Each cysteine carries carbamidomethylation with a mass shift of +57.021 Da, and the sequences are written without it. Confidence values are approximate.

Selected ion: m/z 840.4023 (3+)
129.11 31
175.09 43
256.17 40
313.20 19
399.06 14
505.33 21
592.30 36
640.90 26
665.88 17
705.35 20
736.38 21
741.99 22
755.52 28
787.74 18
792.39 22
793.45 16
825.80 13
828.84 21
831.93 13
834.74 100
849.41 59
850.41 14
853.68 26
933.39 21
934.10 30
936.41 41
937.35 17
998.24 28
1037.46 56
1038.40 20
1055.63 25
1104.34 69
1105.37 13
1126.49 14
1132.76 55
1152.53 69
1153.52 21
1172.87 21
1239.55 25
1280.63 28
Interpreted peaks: 834.74 [p-H2O³⁺]; 1104.34 [y20²⁺]; 1152.53 [y11]; 849.41 [y8]; 1037.46 [y10]; 1132.76 [y21²⁺]; 175.09 [y1]; 936.41 [y9]; 256.17 [b2]; 592.30 [y5]; 755.52 [y21³⁺]; 1280.63 [y12]; 998.24 [y18²⁺]; 640.90 [y12²⁺]; 853.68 [y16²⁺]; 1055.63 [y19²⁺]; 1239.55 [b11]; 741.99 [b13²⁺]; 792.39 [y7]; 933.39 [y17²⁺]; 1153.52 [y11 iso1]; 1172.87 [b22²⁺]; 505.33 [y4]; 736.38 [y20³⁺]; 705.35 [y6]; 1038.40 [y10 iso1]; 313.20 [b3]; 665.88 [y18³⁺]; 937.35 [y9 iso1]; 850.41 [y8 iso1]; 1126.49 [b10]
Top candidate: (+27.99)-INGPDECGRVIKDTSGSISNTDR (confidence 0.75)
Measured neutral mass: 2518.185 Da

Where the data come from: The sample was sourced from Sus scrofa domesticus. Sample conditions: strain: Duroc; material: seminal plasma extracellular vesicles; method: nano-LC C18, Orbitrap Fusion Lumos, positive mode, data-dependent acquisition. For digestion, trypsin was used. Fragmentation used: HCD. Fragment m/z values are accurate only to about 0.5.